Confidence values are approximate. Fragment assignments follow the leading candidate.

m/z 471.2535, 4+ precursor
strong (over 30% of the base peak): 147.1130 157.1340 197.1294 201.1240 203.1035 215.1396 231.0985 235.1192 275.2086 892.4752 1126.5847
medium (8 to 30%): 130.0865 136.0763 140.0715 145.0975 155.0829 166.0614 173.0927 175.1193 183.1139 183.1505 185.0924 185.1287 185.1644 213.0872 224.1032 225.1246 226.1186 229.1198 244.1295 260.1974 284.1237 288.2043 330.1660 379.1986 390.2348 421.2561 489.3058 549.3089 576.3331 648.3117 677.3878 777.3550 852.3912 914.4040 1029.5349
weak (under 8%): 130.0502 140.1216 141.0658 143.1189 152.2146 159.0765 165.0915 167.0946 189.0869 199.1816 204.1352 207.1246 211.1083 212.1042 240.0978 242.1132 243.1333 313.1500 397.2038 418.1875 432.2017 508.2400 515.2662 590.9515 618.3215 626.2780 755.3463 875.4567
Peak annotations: 147.1130 (y1 +K) | 275.2086 (y2 +K) | 390.2348 (y3 +D) | 489.3058 (y4 +V) | 576.3331 (y5 +S) | 677.3878 (y6 +T) | 892.4752 (y8 +NT) | 1029.5349 (y9 +H) | 515.2662 (y9^2+) | 1126.5847 (y10 +P) | 243.1333 (b2 +EL) | 130.0865 (y1-NH3) | 875.4567 (y8-NH3) | 225.1246 (b2-H2O) | 397.2038 (b4-H2O) | 215.1396 (a2) | 330.1660 (internal TEV)
Peptide candidates:
#1 ELATEVLPHNTTSVDKK, probability 0.99
Formula: C81H136N22O29
Theoretical neutral mass: 1880.9844 Da
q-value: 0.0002
Precursor neutral mass: 1880.985 Da
Stretches of unproven order: E1-L2, A3-L7, N10-T11

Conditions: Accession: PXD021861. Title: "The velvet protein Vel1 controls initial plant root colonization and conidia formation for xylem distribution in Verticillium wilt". The biological source of the sample is Verticillium dahliae JR2. Recorded for this sample: strain: JR2; material: mycelium; medium: potato dextrose medium; time: 72 h growth; extract: GFP-Trap affinity pull-down. Cleavage enzyme: trypsin. The spectra were recorded on Q Exactive HF. Note that fragments of known charge are reported as if singly charged.